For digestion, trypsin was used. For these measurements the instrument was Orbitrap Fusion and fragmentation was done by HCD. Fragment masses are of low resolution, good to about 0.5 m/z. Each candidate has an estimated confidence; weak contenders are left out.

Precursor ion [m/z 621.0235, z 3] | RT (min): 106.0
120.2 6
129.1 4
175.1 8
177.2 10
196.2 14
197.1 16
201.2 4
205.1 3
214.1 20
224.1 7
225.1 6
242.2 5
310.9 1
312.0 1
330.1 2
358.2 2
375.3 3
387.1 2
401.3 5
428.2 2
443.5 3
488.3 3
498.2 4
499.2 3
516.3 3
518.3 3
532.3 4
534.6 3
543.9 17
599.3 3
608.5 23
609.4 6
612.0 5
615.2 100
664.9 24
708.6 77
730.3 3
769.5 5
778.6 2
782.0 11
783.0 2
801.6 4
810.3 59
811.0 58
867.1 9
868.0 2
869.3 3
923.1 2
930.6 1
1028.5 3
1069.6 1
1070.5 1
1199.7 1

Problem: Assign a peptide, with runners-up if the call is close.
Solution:
  QLGFSLESIRELLSIR 99%

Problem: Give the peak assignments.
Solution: Imm-F 120.2; y1 175.1; a2 214.1; b2-H2O 224.1; b2 242.2; y3-NH3 358.2; y3 375.3; b4-H2O 428.2; b5-NH3 516.3; y9++ 543.9; y10++ 608.5; parent-H2O+++ 615.2; y11++ 664.9; y12++ 708.6; y6 730.3; b14-H2O++ 778.6; y13++ 782.0; y14-H2O++ 801.6; y14++ 810.3; y15++ 867.1

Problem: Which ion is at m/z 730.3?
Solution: Ion y6 is the peak at m/z 730.3: the last 6 residues (ELLSIR), charge 1+.

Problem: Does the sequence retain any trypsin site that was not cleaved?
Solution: 1 in total, after R10.

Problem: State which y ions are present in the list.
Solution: y1, y3, y6, y9, y10, y11, y12, y13, y14 and y15.

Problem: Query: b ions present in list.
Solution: b2.